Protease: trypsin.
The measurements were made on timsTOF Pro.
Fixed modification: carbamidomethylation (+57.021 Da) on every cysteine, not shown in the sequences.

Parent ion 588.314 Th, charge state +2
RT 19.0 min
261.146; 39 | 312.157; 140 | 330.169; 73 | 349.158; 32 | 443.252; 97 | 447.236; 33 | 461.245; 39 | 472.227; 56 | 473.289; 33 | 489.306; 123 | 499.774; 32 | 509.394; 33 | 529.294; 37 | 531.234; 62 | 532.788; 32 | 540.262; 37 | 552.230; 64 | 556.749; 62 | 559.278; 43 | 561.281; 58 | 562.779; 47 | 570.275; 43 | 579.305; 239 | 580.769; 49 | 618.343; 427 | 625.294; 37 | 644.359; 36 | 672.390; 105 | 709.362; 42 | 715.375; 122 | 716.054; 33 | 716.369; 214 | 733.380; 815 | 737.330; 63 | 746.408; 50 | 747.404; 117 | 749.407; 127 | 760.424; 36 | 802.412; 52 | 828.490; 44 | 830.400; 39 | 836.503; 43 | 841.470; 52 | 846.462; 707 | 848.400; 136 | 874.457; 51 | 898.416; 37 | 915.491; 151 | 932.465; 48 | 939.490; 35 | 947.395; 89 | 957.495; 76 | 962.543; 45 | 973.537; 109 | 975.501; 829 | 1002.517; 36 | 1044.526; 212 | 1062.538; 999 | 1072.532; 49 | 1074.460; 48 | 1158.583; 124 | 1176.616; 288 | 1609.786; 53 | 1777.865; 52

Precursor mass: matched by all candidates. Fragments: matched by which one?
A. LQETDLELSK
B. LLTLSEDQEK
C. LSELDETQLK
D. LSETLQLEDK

Answer: C (LSELDETQLK). Compare the matched b and y ions: 1 for A, 2 for B, 8 for C and 4 for D.

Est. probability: 0.99
Peak annotations: 312.16 [b3-H2O] | 330.17 [b3] | 443.25 [b4] | 489.31 [y4] | 540.26 [b5-H2O] | 579.31 [prec-H2O^2+] | 618.34 [y5] | 715.38 [y6-H2O] | 733.38 [y6] | 846.46 [y7] | 898.42 [b8-H2O] | 957.50 [y8-H2O] | 975.50 [y8] | 1044.53 [y9-H2O] | 1062.54 [y9]